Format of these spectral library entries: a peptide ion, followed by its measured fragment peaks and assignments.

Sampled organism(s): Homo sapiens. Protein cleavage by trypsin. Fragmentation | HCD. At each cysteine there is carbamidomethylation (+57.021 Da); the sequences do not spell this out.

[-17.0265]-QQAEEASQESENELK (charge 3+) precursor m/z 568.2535
1430.328/6
1135.234/6
959.439/23 (y8-NH3)
941.409/6
887.462/5
848.392/37 (y7)
831.383/26 (y7-NH3)
830.391/25 (y7-H2O)
726.316/5
719.362/47 (y6)
708.293/14
701.355/8 (y6-H2O)
684.324/4
657.286/17
640.270/8
639.277/29
632.326/9 (y5)
615.297/6 (y5-NH3)
614.315/5 (y5-H2O)
586.245/24
570.219/5
551.206/5 (b5-H2O)
523.736/4 (y9-NH3²⁺)
506.570/4
503.282/18 (y4)
471.221/5
441.163/5
440.183/6 (b4)
439.195/15
371.230/8 (y3-H2O)
357.179/4 (internal-NEL)
330.130/16 (internal-AEE)
329.142/4
328.163/4
324.965/31
312.120/5 (internal-AEE-H2O)
311.136/35 (b3)
310.968/6
308.972/42
286.987/4
283.224/4
283.148/10
283.115/100
283.079/48
281.135/22
281.100/99
279.084/15
260.197/20 (y2)
259.092/5
242.185/4 (y2-H2O)
241.083/15
240.098/34 (b2)
239.113/7
216.098/15
212.103/4 (a2)
201.087/23
199.072/6
198.088/7
173.092/5
147.113/16 (y1)
130.086/7 (y1-NH3)
130.050/3
129.103/8 (y1-H2O)
129.066/17
Estimated confidence: near certain, 99%